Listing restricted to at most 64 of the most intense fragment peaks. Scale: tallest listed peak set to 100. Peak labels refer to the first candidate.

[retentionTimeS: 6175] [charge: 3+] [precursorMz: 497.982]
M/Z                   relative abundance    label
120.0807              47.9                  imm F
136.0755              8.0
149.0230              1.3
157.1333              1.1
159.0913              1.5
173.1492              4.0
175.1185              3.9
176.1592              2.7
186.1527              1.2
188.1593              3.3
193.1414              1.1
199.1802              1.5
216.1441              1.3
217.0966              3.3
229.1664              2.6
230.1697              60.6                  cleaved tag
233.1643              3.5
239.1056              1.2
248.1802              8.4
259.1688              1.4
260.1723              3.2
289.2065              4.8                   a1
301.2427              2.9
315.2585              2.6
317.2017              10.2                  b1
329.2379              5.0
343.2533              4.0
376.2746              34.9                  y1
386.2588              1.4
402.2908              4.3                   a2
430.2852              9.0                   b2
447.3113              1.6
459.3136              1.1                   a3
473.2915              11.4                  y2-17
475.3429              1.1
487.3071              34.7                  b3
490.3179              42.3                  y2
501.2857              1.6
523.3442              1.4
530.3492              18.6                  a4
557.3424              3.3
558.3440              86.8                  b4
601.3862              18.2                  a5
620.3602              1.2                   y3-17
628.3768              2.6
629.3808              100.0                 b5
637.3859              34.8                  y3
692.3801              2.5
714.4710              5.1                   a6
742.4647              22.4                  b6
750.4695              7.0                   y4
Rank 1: (tmt)-SLGAAIIFNK(tmt)
Estimated probability: 99%
Competing matches: n/a
Monoisotopic mass: 1490.9226 Da
Explained intensity: 87%
Cleavages seen: 9 of 9
Measured neutral mass: 1490.924 Da

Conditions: Digestion enzyme: trypsin. Mass spectrometer Q Exactive, fragmentation HCD.